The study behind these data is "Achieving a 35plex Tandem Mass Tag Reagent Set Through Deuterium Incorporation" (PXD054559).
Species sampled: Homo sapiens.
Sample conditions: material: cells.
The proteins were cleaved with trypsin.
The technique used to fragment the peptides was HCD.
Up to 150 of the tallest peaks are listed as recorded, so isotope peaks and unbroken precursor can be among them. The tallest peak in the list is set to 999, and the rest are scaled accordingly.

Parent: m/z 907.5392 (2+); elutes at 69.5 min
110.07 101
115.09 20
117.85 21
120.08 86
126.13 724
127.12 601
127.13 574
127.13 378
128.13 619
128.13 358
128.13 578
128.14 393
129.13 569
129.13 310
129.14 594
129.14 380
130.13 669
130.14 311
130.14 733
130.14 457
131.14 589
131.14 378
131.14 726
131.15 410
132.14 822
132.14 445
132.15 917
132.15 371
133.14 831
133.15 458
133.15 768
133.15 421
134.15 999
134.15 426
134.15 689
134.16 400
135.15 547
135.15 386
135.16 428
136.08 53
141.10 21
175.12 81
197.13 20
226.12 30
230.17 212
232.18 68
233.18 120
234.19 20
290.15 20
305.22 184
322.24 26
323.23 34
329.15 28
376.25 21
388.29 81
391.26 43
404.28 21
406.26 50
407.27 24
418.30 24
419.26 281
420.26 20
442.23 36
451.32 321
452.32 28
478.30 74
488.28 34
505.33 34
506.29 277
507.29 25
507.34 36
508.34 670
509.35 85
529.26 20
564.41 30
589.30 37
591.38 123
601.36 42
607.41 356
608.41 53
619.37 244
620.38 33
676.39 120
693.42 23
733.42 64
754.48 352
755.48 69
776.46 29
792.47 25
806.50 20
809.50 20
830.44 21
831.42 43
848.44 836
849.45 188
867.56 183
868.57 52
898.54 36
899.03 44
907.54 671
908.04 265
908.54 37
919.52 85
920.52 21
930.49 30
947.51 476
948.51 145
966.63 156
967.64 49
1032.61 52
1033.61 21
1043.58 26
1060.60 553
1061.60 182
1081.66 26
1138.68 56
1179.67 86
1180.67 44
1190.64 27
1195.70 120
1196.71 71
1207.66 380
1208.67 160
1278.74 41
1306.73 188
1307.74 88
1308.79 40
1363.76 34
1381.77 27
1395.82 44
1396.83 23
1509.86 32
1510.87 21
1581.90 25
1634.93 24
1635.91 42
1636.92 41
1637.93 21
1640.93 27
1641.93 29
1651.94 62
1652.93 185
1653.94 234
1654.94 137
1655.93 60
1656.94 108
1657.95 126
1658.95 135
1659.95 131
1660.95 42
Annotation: 451.32 = y1 +K[TMTpro], 508.34 = y2 +G, 607.41 = y3 +V, 754.48 = y4 +F, 867.56 = y5 +L, 966.63 = y6 +V, 1081.66 = y7 +D, 1138.68 = y8 +G, 1195.70 = y9 +G, 1308.79 = y10 +L, 1395.82 = y11 +S, 419.26 = b1 +[TMTpro]-N, 506.29 = b2 +S, 619.37 = b3 +L, 676.39 = b4 +G, 733.42 = b5 +G, 848.44 = b6 +D, 947.51 = b7 +V, 1060.60 = b8 +L, 1207.66 = b9 +F, 1306.73 = b10 +V, 1363.76 = b11 +G, 488.28 = b2-H2O, 601.36 = b3-H2O, 830.44 = b6-H2O, 831.42 = b6-NH3, 930.49 = b7-NH3, 1043.58 = b8-NH3, 1190.64 = b9-NH3, 391.26 = a1, 478.30 = a2, 591.38 = a3, 919.52 = a7, 1032.61 = a8, 1179.67 = a9, 1278.74 = a10, 898.54 = parent-H2O++, 899.03 = parent-NH3++, 907.54 = parent++, 329.15 = int. GGDV, 120.08 = Imm-F, 305.22 = intact tag, 126.13 = tag reporter, 127.12 = tag reporter, 127.13 = tag reporter, 127.13 = tag reporter, 128.13 = tag reporter, 128.13 = tag reporter, 128.13 = tag reporter, 128.14 = tag reporter, 129.13 = tag reporter, 129.13 = tag reporter, 129.14 = tag reporter, 129.14 = tag reporter, 130.13 = tag reporter, 130.14 = tag reporter, 130.14 = tag reporter, 130.14 = tag reporter, 131.14 = tag reporter, 131.14 = tag reporter, 131.14 = tag reporter, 131.15 = tag reporter, 132.14 = tag reporter, 132.14 = tag reporter, 132.15 = tag reporter, 132.15 = tag reporter, 133.14 = tag reporter, 133.15 = tag reporter, 133.15 = tag reporter, 133.15 = tag reporter, 134.15 = tag reporter, 134.15 = tag reporter, 134.15 = tag reporter, 134.16 = tag reporter, 135.15 = tag reporter, 135.15 = tag reporter, 135.16 = tag reporter, 420.26 = b1 13C, 452.32 = y1 13C, 507.29 = b2 13C, 509.35 = y2 13C, 608.41 = y3 13C, 620.38 = b3 13C, 755.48 = y4 13C, 849.45 = b6 13C, 868.57 = y5 13C, 908.04 = parent++ 13C, 908.54 = parent++ 13C2, 920.52 = a7 13C, 948.51 = b7 13C, 967.64 = y6 13C, 1033.61 = a8 13C, 1061.60 = b8 13C, 1180.67 = a9 13C, 1196.71 = y9 13C, 1208.67 = b9 13C, 1307.74 = b10 13C, 1396.83 = y11 13C
Proposed peptides: {"[TMTpro]-NSLGGDVLFVGK[TMTpro]": "almost certain, 99%"}
Chemical formula: C70[13C]14H138N16[15N]4O23 | Share of listed intensity explained: 91% | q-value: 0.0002 | Source protein: 5'-3' exoribonuclease 2 (XRN2, Q9H0D6) | Protein positions: 677-688 | Species: Homo sapiens | Observed mass: 1813.064 Da | Order taken from the database: none